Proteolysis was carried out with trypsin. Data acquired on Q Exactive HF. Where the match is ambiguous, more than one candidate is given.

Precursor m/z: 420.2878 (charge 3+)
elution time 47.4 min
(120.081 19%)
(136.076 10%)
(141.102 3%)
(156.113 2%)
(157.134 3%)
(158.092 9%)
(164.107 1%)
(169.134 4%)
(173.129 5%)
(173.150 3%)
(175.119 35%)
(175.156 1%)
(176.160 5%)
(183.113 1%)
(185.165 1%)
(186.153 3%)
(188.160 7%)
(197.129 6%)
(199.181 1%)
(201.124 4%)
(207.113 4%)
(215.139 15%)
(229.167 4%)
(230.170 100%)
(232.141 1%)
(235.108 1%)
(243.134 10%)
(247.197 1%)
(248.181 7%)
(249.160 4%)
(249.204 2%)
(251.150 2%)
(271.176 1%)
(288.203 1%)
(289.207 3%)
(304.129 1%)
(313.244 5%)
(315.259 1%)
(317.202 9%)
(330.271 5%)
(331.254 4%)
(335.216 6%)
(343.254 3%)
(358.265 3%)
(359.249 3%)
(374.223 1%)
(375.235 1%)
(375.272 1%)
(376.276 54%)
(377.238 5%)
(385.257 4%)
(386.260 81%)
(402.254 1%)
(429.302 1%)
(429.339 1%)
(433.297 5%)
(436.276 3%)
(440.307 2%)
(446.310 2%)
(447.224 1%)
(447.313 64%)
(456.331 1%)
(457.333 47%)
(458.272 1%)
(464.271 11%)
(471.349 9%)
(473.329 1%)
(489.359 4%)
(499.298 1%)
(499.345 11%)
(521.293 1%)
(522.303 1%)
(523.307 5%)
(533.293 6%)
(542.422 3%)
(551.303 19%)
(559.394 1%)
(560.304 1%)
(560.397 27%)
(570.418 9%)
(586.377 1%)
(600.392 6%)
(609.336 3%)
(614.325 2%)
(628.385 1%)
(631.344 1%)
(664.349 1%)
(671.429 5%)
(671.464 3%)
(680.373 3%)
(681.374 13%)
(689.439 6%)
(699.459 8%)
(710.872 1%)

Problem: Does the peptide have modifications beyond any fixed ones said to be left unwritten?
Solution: Yes. Modification entry: a TMT 6/10/11-plex tag on K2 and a TMT 6/10/11-plex tag on K7.

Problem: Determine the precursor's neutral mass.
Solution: Result 1257.842 Da; calc: (m/z − 1.00728) × 3.

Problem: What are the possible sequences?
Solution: VK(tmt)LELAK(tmt) - almost certain

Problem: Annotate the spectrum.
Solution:
230.170: intact tag
447.313: y2
376.276: y1
457.333: b2
560.397: y3
570.418: b3
699.459: b4
600.392: K(tmt)LE internal
689.439: y4
671.429: y4-H2O
671.464: a4
359.249: y1-NH3
358.265: y1-H2O
542.422: a3
440.307: b2-NH3
429.339: a2
429.302: y2-H2O

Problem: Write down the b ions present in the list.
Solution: b2, b3 and b4.

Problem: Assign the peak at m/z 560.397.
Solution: Peak at m/z 560.397, assigned y3: the last 3 residues (LAK), charge 1+.